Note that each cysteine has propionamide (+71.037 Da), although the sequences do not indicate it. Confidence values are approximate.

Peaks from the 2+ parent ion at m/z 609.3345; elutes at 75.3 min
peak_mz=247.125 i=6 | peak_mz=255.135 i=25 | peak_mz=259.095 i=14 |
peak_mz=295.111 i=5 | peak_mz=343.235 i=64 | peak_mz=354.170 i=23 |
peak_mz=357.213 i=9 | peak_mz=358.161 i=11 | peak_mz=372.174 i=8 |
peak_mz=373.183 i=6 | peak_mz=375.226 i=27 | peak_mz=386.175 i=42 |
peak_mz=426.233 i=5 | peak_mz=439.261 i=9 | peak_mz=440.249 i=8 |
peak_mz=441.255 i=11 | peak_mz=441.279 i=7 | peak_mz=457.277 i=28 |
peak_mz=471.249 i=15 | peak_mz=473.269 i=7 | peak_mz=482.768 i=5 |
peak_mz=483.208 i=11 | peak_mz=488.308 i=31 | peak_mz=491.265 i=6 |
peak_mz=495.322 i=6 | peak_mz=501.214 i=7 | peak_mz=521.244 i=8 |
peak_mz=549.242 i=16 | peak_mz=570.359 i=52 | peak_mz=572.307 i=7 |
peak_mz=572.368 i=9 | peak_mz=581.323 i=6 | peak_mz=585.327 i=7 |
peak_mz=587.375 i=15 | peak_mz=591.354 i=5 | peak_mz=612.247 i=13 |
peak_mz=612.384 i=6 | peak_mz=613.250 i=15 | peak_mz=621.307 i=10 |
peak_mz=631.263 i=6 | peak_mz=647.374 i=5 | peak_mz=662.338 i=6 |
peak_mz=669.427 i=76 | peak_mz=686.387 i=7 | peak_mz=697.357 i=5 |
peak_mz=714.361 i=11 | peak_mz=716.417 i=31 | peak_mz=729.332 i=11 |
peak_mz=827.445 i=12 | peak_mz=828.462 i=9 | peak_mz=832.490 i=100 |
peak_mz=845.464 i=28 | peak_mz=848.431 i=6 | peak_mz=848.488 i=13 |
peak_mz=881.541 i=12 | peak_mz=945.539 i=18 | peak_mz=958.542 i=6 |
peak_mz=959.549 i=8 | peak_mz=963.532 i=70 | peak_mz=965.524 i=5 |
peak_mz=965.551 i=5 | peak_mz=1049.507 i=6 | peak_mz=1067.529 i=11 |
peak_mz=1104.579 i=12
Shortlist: {"[Delta:H(2)C(2)]-LDMYVLNPVK": "medium"}
Observed mass: 1216.654 Da
Peak assignments:
peak_mz=247.125 i=6 id=unassigned | peak_mz=255.135 i=25 id=b2 | peak_mz=259.095 i=14 id=unassigned |
peak_mz=295.111 i=5 id=internal MY | peak_mz=343.235 i=64 id=y3 | peak_mz=354.170 i=23 id=unassigned |
peak_mz=357.213 i=9 id=unassigned | peak_mz=358.161 i=11 id=unassigned | peak_mz=372.174 i=8 id=unassigned |
peak_mz=373.183 i=6 id=unassigned | peak_mz=375.226 i=27 id=unassigned | peak_mz=386.175 i=42 id=b3 |
peak_mz=426.233 i=5 id=unassigned | peak_mz=439.261 i=9 id=unassigned | peak_mz=440.249 i=8 id=y4-NH3 |
peak_mz=441.255 i=11 id=unassigned | peak_mz=441.279 i=7 id=unassigned | peak_mz=457.277 i=28 id=y4 |
peak_mz=471.249 i=15 id=unassigned | peak_mz=473.269 i=7 id=unassigned | peak_mz=482.768 i=5 id=unassigned |
peak_mz=483.208 i=11 id=unassigned | peak_mz=488.308 i=31 id=unassigned | peak_mz=491.265 i=6 id=unassigned |
peak_mz=495.322 i=6 id=unassigned | peak_mz=501.214 i=7 id=unassigned | peak_mz=521.244 i=8 id=a4 |
peak_mz=549.242 i=16 id=b4 | peak_mz=570.359 i=52 id=y5 | peak_mz=572.307 i=7 id=unassigned |
peak_mz=572.368 i=9 id=unassigned | peak_mz=581.323 i=6 id=unassigned | peak_mz=585.327 i=7 id=unassigned |
peak_mz=587.375 i=15 id=unassigned | peak_mz=591.354 i=5 id=unassigned | peak_mz=612.247 i=13 id=unassigned |
peak_mz=612.384 i=6 id=unassigned | peak_mz=613.250 i=15 id=unassigned | peak_mz=621.307 i=10 id=unassigned |
peak_mz=631.263 i=6 id=unassigned | peak_mz=647.374 i=5 id=unassigned | peak_mz=662.338 i=6 id=unassigned |
peak_mz=669.427 i=76 id=y6 | peak_mz=686.387 i=7 id=unassigned | peak_mz=697.357 i=5 id=unassigned |
peak_mz=714.361 i=11 id=unassigned | peak_mz=716.417 i=31 id=unassigned | peak_mz=729.332 i=11 id=unassigned |
peak_mz=827.445 i=12 id=unassigned | peak_mz=828.462 i=9 id=unassigned | peak_mz=832.490 i=100 id=y7 |
peak_mz=845.464 i=28 id=unassigned | peak_mz=848.431 i=6 id=unassigned | peak_mz=848.488 i=13 id=unassigned |
peak_mz=881.541 i=12 id=unassigned | peak_mz=945.539 i=18 id=unassigned | peak_mz=958.542 i=6 id=unassigned |
peak_mz=959.549 i=8 id=unassigned | peak_mz=963.532 i=70 id=y8 | peak_mz=965.524 i=5 id=unassigned |
peak_mz=965.551 i=5 id=unassigned | peak_mz=1049.507 i=6 id=unassigned | peak_mz=1067.529 i=11 id=unassigned |
peak_mz=1104.579 i=12 id=unassigned

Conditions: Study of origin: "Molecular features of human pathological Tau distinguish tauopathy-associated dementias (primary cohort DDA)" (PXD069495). The sample was sourced from Homo sapiens. The sample: material: cerebral cortex; clinical group: chronic traumatic encephalopathy; extract: sarkosyl-insoluble fraction. Protease used: trypsin. Acquisition instrument: timsTOF Pro.